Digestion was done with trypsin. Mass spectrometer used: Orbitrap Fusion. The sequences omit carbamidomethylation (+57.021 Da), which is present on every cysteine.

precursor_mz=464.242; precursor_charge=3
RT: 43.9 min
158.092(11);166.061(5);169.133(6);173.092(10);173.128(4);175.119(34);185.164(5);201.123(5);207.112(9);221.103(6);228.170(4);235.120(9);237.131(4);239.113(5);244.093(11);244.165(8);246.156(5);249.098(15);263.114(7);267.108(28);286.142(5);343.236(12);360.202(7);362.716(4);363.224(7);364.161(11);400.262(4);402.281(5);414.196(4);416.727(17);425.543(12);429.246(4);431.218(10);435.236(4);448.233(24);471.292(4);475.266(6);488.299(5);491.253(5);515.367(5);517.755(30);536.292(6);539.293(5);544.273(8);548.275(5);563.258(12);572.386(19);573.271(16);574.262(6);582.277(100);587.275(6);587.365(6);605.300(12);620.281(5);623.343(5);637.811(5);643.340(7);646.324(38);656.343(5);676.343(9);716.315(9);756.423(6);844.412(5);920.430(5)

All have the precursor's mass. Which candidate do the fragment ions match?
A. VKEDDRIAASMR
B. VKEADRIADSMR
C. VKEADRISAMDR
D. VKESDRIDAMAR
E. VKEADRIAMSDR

Answer: D
Tally of matched b and y ions: 6 for A, 5 for B, 5 for C, 10 for D and 5 for E.

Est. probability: 99%
Assigned peaks: y1-NH3 at 158.092, y1 at 175.119, b2 at 228.170, y2 at 246.156, y7²⁺ at 416.727, y11³⁺ at 431.218, y4 at 448.233, y9²⁺ at 517.755, y5 at 563.258, y10-H2O²⁺ at 573.271, y10²⁺ at 582.277, y11-NH3²⁺ at 637.811, y11²⁺ at 646.324, y6 at 676.343